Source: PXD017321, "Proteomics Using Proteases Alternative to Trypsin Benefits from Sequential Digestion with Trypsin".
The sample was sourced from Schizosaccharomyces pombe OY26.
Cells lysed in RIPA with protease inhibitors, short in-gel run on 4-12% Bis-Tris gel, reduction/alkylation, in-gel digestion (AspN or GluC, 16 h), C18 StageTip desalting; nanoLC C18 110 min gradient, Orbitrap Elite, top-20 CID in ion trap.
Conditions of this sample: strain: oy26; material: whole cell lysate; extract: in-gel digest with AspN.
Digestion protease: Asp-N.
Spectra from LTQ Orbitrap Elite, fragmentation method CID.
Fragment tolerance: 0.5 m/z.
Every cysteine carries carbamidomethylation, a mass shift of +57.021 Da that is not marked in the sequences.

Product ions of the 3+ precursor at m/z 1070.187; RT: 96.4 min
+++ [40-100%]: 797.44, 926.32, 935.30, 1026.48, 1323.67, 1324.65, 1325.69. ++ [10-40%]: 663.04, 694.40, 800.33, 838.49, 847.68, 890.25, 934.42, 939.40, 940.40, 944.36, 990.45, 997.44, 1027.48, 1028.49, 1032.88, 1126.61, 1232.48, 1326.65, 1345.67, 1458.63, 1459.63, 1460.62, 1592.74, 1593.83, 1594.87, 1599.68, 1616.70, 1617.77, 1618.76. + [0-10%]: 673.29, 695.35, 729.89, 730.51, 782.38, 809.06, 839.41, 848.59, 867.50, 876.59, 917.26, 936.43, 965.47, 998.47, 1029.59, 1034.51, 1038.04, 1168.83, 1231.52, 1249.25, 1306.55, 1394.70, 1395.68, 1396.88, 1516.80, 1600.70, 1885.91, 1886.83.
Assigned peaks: b12^2 673.29, y7 694.40, y7+i 695.35, b13^2 729.89, b15^2 809.06, y9 838.49, y9+i 839.41, y18^2 847.68, b18-18^2 934.42, y10 939.40, b9 997.44, b9+i 998.47, y11 1026.48, y11+i 1027.48, b22-18^2 1126.61, b11 1231.52, b25-18^2 1249.25, b26^2 1306.55, y14 1323.67, b12 1345.67, y15 1394.70, y15+i 1395.68, b13 1458.63, y17 1592.74, b15-17 1599.68, b15-17+i 1600.70, b15 1616.70, b18 1885.91, b18+i 1886.83
Call: DSNSQTHNISFNIGTPTAPTVSTGSPAVASLH
Confidence in the match: fairly confident, 90%
Elemental formula: C136H214N40O50 | Bonds covered: 13 of 31 | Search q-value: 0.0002 | Measured neutral mass: 3207.539 Da | Residues the ladder does not order: D1-I9, S10-F11, P16-T17, P19-V21, G24-S25, A27-H32